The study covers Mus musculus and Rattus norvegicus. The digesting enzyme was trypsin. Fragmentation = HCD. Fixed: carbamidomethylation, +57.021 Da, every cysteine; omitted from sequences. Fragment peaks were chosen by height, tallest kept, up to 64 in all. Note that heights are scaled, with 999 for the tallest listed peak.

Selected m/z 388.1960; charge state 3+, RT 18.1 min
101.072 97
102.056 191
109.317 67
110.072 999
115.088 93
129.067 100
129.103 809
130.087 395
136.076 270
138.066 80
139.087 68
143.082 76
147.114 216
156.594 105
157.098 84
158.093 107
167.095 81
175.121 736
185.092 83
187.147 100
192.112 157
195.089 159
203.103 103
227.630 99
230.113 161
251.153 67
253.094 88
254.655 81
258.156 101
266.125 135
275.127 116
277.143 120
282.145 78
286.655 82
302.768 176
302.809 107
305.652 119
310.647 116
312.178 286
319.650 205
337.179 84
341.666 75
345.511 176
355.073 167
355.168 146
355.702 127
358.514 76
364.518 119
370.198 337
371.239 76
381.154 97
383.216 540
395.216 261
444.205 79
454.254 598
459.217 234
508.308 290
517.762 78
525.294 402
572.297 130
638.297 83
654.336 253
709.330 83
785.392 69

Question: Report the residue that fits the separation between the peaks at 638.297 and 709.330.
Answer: The gap equals 71.033 and corresponds to alanine (A), which has a residue mass of 71.037.

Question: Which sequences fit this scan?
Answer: AGHDKEAAAHR, confident

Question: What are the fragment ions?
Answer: a2 at 101.072; immonium E at 102.056; immonium H at 110.072; internal AA-CO at 115.088; b2 at 129.067; internal AA at 143.082; y2 2+ at 156.594; y1-NH3 at 158.093; internal GH-CO at 167.095; y1 at 175.121; y3 2+ at 192.112; internal GH at 195.089; y4 2+ at 227.630; internal HD at 253.094; b3 at 266.125; b6-H2O 2+ at 310.647; y2 at 312.178; b6 2+ at 319.650; y9 3+ at 345.511; b7 2+ at 355.168; y10 3+ at 364.518; b4 at 381.154; y3 at 383.216; y4 at 454.254; y9 2+ at 517.762; y5 at 525.294; b6 at 638.297; y6 at 654.336; b7 at 709.330